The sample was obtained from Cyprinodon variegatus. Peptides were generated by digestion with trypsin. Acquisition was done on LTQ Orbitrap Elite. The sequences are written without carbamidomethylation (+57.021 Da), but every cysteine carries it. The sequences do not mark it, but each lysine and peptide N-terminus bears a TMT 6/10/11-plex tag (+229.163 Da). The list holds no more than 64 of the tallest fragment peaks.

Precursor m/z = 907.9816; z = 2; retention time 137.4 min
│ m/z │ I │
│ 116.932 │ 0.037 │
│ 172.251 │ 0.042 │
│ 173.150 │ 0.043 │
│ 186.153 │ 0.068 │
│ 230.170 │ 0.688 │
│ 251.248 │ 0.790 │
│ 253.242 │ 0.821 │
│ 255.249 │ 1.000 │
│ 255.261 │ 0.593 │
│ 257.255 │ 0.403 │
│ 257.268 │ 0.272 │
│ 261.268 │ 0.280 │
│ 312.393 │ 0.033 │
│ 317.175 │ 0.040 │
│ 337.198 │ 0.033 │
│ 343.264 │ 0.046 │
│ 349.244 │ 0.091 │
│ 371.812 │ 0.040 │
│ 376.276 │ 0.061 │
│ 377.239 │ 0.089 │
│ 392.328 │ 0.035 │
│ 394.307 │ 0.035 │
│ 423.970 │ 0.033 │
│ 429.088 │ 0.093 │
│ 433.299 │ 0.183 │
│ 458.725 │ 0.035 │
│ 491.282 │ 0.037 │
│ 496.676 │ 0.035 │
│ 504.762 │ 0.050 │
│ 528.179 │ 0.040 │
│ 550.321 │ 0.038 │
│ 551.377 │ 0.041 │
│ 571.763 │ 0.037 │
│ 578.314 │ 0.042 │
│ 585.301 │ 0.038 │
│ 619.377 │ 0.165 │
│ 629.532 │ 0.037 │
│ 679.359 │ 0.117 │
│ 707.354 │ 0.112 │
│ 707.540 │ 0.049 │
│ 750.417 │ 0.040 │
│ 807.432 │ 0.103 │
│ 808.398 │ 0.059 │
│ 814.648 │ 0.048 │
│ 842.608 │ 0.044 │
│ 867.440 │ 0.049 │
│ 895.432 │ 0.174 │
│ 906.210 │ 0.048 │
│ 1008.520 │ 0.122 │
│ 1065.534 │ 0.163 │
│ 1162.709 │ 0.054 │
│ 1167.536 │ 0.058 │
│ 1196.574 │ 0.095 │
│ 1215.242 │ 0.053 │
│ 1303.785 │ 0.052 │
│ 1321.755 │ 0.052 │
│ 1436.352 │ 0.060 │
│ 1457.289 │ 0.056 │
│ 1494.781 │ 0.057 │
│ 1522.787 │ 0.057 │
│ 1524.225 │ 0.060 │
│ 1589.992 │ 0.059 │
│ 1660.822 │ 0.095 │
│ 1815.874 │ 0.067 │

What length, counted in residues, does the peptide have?
It contains 13 residues.

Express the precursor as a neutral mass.
That works out to 1813.949 Da: (m/z − 1.00728) × 2.

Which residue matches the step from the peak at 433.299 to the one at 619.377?
A residue mass of 186.079, that of tryptophan (W), matches the observed gap of 186.078.

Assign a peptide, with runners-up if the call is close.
{"FGGSETSLGMWGK": "near certain, 99%"}

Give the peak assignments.
ion	m/z
whole tag	230.170
y2	433.299
b7	895.432
y3	619.377
b9	1065.534
b8	1008.520
a5	679.359
b5	707.354
y5	807.432
b10	1196.574
a1	349.244
b1	377.239
y1	376.276
b6	808.398
a7	867.440
b4	578.314
y4	750.417
a4	550.321
b3	491.282

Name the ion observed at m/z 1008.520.
The peak at m/z 1008.520 comes from b8, that is, the first 8 residues (FGGSETSL), charge 1+.

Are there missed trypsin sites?
None present.